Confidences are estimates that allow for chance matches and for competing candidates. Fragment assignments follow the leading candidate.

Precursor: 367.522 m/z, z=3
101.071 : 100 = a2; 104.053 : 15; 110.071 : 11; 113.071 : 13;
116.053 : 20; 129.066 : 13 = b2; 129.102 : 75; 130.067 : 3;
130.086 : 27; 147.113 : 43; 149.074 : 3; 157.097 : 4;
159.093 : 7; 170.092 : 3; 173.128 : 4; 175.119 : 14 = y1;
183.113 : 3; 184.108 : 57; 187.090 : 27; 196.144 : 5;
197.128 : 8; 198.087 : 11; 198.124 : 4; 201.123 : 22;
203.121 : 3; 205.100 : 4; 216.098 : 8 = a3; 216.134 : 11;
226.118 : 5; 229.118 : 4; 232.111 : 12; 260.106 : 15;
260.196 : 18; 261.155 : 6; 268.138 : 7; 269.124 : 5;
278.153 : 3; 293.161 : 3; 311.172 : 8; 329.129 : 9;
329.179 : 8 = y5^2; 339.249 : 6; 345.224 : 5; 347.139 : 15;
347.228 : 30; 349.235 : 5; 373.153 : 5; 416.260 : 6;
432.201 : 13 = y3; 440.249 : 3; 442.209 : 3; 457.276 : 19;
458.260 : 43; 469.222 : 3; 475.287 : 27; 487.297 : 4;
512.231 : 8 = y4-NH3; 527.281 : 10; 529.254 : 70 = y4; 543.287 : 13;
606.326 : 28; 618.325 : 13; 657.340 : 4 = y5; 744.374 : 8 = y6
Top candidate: GADLSKPPC[+57.0215]R (prob. 99%)
PTMs: carbamidomethylation on C9; Theoretical neutral mass: 1099.5444 Da; Bonds covered: 6 of 9; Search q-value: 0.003; Measured neutral mass: 1099.544 Da; Order not shown by the fragments: G1-A2, D3-L4, P8-C9

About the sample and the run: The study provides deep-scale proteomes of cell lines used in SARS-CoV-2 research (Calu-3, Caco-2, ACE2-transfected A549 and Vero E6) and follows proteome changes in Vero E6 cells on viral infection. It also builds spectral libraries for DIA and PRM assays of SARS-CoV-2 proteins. Digestion was done with trypsin. Instrument of acquisition: Orbitrap Fusion Lumos.